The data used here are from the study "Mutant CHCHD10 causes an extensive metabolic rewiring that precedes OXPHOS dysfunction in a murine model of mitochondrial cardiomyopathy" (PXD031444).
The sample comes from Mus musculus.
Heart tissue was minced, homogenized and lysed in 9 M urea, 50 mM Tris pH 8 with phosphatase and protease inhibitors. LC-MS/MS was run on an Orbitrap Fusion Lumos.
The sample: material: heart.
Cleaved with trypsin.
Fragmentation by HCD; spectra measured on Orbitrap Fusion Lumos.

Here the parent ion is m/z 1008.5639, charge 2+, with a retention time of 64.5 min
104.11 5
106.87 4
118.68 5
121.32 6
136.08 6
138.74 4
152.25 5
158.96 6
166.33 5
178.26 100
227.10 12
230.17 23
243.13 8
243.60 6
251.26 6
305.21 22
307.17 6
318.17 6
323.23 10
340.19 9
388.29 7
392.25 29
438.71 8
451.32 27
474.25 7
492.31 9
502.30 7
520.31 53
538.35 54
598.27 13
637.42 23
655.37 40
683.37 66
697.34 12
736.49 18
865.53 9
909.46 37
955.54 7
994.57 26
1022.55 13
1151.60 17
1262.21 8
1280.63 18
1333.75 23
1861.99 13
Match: [TMTpro]-SQYPEIEEVVSK[TMTpro]
Assignment confidence: almost certain
Modified residues: a TMTpro tag on the N-terminus and a TMTpro tag on K12
Theoretical neutral mass: 2015.1072 Da
Mass error: +3.0 ppm
Backbone bonds with an ion: 10 of 11
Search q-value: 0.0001
Precursor neutral mass: 2015.113 Da
Peaks accounted for:
y1 451.32
y2 538.35
y3 637.42
y4 736.49
y5 865.53
y6 994.57
y9 1333.75
b1 392.25
b2 520.31
b3 683.37
b5 909.46
b6 1022.55
b7 1151.60
b8 1280.63
b2-H2O 502.30
a2 492.31
a3 655.37
int PE 227.10
int EI 243.13
int PEI 340.19
int PEIEE 598.27
int PEIEEV 697.34
imm(Y) 136.08
whole tag 305.21